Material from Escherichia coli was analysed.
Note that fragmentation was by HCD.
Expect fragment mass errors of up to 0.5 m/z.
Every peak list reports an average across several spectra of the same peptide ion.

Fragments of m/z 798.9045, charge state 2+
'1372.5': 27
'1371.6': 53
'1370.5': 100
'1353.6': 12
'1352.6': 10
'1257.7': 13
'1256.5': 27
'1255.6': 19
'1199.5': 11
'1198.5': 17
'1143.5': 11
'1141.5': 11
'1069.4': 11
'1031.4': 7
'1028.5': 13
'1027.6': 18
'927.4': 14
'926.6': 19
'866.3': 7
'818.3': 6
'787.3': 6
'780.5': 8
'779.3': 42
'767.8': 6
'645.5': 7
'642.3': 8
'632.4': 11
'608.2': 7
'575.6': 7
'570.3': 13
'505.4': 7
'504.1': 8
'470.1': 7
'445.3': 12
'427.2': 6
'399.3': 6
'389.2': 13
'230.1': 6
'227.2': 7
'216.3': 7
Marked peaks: 389.2: y_3, 504.1: y_4, 632.4: y_5, 779.3: y_6, 926.6: y_7, 1027.6: y_8, 1141.5: y_9, 1198.5: y_10, 1255.6: y_11, 1370.5: y_12, 227.2: b_2, 399.3: b_4, 570.3: b_6, 818.3: b_8, 505.4: y_8-H2O²⁺, 1352.6: y_12-H2O, 1353.6: y_12-NH3, 780.5: y_6 M+1, 1028.5: y_8 M+1, 1199.5: y_10 M+1, 1371.6: y_12 M+1
Proposed peptide: IIDGGNTFFQDTIR
Probability: 99%
Close rivals: n/a
Calculated monoisotopic mass: 1595.7944 Da
Explained intensity: 67%
From protein: 6-phosphogluconate dehydrogenase, decarboxylating (gnd, P00350)
Residues whose order the peaks leave open: T12-R14